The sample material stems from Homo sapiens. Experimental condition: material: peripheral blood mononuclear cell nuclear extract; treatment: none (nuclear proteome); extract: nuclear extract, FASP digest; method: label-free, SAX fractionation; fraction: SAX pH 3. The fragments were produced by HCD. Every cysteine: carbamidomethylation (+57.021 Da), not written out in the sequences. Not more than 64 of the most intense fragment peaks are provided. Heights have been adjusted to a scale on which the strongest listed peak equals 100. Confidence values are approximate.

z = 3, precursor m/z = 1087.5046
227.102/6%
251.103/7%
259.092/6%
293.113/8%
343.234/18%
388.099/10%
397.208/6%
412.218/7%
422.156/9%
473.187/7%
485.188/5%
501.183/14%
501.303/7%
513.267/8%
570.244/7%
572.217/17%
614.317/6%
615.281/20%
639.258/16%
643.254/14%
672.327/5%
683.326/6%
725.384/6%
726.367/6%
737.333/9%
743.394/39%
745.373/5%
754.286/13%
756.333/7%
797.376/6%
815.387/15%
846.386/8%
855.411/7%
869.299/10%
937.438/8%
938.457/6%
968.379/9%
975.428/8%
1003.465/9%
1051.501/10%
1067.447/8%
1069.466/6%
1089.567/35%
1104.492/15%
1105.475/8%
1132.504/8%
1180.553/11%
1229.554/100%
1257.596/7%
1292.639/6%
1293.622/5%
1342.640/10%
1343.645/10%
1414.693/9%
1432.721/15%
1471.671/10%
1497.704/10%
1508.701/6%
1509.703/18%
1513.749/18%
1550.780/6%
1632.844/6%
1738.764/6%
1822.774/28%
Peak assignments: 343.234 [y3], 501.303 [y5], 745.373 [y7], 1003.465 [y9], 1132.504 [y10], 1229.554 [y11], 615.281 [y11++], 1342.640 [y12], 1471.671 [y13], 412.218 [b4], 513.267 [b5], 815.387 [b8], 1497.704 [b14], 797.376 [b8-H2O], 422.156 [internal-YEE], 473.187 [internal-IDDE], 485.188 [internal-PEEE], 570.244 [internal-PIDDE], 614.317 [internal-PLTSSQ], 683.326 [internal-PIDDEI], 1343.645 [y12 M+1]
Suggested sequence: SNPLTSSQPIDDEIYEELPEEEEDSAPVK (90%)
Theoretical neutral mass: 3259.4780 Da; Precursor error: +4.3 ppm; Share of listed intensity explained: 38%; From protein: Src kinase-associated phosphoprotein 2 (SKAP2, O75563); Position in protein: 247-275; Order not fixed by the main ion series: S1-L4, S6-Q8, P9-I14, Y15-E16, E23-D24, S25-A26, P27-K29